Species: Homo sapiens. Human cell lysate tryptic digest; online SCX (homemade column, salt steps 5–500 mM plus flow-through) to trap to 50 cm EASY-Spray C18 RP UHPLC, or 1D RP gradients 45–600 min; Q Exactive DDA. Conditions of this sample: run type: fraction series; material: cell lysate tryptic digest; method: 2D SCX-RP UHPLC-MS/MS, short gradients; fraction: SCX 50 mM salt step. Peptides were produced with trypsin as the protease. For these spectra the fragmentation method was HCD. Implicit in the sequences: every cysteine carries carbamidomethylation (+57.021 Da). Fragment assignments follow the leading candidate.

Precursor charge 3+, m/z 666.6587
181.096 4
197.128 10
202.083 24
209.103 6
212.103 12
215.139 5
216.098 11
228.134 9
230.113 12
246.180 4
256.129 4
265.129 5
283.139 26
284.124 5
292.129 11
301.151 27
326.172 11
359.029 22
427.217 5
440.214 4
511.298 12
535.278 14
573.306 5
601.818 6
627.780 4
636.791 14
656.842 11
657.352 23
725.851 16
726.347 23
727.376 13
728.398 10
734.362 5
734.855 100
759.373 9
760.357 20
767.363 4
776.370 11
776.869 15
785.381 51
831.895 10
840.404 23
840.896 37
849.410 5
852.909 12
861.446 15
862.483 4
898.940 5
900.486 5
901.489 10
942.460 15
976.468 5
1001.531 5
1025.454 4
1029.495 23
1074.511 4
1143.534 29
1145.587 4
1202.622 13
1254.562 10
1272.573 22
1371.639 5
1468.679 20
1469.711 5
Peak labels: 246.180 -> y2+ +VK | 511.298 -> y4+ +HQ | 727.376 -> y6+ +SQ[Deamidated] | 942.460 -> y8+ +TN | 1029.495 -> y9+ +S | 1143.534 -> y10+ +N | 1272.573 -> y11+ +E | 636.791 -> y11++ | 1371.639 -> y12+ +V | 1468.679 -> y13+ +P | 734.855 -> y13++ | 785.381 -> y14++ +T | 849.410 -> y15++ +Q | 898.940 -> y16++ +V | 202.083 -> b2+ +NS | 301.151 -> b3+ +V | 627.780 -> y11-H2O++ | 725.851 -> y13-H2O++ | 726.347 -> y13-NH3++ | 776.370 -> y14-H2O++ | 776.869 -> y14-NH3++ | 840.404 -> y15-H2O++ | 840.896 -> y15-NH3++ | 283.139 -> b3-H2O+ | 284.124 -> b3-NH3+ | 1254.562 -> b12-NH3+ | 197.128 -> internal PV | 212.103 -> internal QT-H2O | 216.098 -> internal TN | 228.134 -> internal VQ | 230.113 -> internal QT | 326.172 -> internal PVE | 427.217 -> internal TPVE | 440.214 -> internal PVEN
Suggested sequence: NSVQTPVENSTNSQ[Deamidated]HQVK - very likely, 90%; alternatively NSVQTPVENSTN[Deamidated]SQHQVK - long shot, 5%
Mass error: +4.6 ppm
Protein: Probable ATP-dependent RNA helicase DDX20 (DDX20, Q9UHI6)
Organism: Homo sapiens
Measured neutral mass: 1996.954 Da
Order not shown by the fragments: N1-S2, T11-N12, S13-Q14, H15-Q16, V17-K18